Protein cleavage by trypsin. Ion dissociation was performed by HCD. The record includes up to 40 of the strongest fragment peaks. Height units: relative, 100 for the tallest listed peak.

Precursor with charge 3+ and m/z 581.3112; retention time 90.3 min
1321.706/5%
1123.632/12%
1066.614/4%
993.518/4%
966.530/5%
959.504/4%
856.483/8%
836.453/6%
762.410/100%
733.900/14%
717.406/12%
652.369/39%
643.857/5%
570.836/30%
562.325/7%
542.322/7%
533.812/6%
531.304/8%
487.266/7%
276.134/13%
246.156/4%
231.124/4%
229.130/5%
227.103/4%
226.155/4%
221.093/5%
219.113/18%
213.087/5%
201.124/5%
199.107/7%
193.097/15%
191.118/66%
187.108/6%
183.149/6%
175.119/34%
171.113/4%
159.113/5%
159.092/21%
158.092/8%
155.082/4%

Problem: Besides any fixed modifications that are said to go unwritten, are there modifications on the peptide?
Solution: No.

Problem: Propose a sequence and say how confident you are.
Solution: AFGYYGPLRSVWVAR
Confidence in the match: 99%

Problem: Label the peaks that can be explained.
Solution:
ion	m/z
int GP	155.08
y1-NH3	158.09
immonium W	159.09
int SV-CO	159.11
int VA	171.11
y1	175.12
int SV	187.11
a2	191.12
int GY-CO	193.10
b2	219.11
int GY	221.09
y2-NH3	229.13
y2	246.16
b3	276.13
y4	531.30
y9-NH3++	533.81
y9++	542.32
y10-NH3++	562.33
y10++	570.84
y11-NH3++	643.86
y11++	652.37
y6	717.41
y12++	733.90
y13++	762.41
y7-NH3	856.48
y9-NH3	1066.61
y10-NH3	1123.63

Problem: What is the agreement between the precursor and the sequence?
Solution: Theoretical m/z = 581.3106, thus error = +1.0 ppm.